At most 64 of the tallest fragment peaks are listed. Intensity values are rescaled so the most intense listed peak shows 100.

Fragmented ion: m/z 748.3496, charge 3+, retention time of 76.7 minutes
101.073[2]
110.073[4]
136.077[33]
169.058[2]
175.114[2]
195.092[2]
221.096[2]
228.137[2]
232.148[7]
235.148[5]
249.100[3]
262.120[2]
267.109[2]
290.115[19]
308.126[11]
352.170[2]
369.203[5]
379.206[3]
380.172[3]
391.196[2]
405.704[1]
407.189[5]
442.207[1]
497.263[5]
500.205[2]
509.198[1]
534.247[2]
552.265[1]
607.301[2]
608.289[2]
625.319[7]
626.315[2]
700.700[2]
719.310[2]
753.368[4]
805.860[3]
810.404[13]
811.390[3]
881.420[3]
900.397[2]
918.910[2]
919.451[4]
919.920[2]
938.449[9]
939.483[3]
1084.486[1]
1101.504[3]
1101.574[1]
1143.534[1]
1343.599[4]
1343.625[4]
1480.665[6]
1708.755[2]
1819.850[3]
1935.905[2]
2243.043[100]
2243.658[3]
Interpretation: GSYVQVQ[+0.9840]HGGQYGAGQQQHGR (confidence 55%); or GSYVQ[+0.9840]VQHGGQYGAGQQQHGR (confidence 40%)
Matched peaks for the first candidate: 369.203 [y3 +HGR]; 497.263 [y4 +Q]; 625.319 [y5 +Q]; 753.368 [y6 +Q]; 810.404 [y7 +G]; 405.704 [y7^2]; 881.420 [y8 +A]; 938.449 [y9 +G]; 1101.504 [y10 +Y]; 1343.625 [y13 +GGQ]; 1480.665 [y14 +H]; 1708.755 [y16 +VQ[+0.9840]]; 918.910 [y17^2 +Q]; 1935.905 [y18 +V]; 308.126 [b3 +GSY]; 407.189 [b4 +V]; 352.170 [y3-NH3]; 608.289 [y5-NH3]; 1084.486 [y10-NH3]; 1819.850 [y17-NH3]; 290.115 [b3-H2O]; 442.207 [b8-NH3^2]; 267.109 [int Q[+0.9840]H]; 391.196 [int YVQ]; 110.073 [Imm-H]; 136.077 [Imm-Y]

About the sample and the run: Experimental condition: organism: Hordeum vulgare; material: seed embryo; extract: phosphopeptide enrichment (HAMMOC). Protease used: trypsin. Instrument for these spectra: TripleTOF 5600.